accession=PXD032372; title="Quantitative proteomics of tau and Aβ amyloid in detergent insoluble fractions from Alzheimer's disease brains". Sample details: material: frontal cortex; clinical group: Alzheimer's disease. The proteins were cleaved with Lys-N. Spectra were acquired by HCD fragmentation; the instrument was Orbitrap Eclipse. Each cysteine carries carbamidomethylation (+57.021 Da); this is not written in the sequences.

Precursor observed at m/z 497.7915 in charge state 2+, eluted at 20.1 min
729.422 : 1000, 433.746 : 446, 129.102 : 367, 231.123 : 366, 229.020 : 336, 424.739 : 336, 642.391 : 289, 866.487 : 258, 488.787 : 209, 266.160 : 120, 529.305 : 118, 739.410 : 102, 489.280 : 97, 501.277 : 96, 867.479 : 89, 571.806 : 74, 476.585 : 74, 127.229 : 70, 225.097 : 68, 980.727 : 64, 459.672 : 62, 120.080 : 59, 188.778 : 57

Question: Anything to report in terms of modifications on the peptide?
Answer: None.

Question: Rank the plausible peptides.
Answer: KHSLSGRPL, confident, 99%

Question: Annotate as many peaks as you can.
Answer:
529.31 → y(5)
642.39 → y(6) +L
729.42 → y(7) +S
866.49 → y(8) +H
433.75 → y(8) 2+
266.16 → b(2) +KH
424.74 → y(8)-H2O 2+
488.79 → p-H2O 2+
489.28 → p-NH3 2+
225.10 → int. HS